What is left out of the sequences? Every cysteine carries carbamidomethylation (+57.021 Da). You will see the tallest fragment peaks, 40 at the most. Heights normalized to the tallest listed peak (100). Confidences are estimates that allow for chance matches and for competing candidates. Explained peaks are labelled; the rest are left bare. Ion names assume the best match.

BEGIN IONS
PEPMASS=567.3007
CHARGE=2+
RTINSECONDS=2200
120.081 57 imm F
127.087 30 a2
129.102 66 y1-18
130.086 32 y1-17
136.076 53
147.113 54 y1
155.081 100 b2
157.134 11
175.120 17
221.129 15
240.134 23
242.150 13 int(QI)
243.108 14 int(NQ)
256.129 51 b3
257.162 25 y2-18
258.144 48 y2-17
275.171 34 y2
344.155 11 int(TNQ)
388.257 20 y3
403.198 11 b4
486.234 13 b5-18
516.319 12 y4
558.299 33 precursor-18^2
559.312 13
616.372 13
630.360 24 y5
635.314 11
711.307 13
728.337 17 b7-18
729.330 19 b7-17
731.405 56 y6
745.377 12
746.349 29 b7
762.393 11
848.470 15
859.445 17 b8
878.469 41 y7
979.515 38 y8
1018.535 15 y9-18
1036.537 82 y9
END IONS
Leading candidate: PGTFTNQIQK, probability 99%
Formula: C50H80N14O16
Calculated mass: 1132.5877 Da
Explained intensity: 82%
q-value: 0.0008
Measured neutral mass: 1132.587 Da
Peptide ends: one end was not made by the enzyme

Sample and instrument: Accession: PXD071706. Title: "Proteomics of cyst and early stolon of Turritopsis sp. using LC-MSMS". Sample details: organism: Turritopsis sp; material: early stolon; treatment: mechanical injury. Cleaved with trypsin. MS instrument: LTQ Orbitrap | fragmentation: HCD.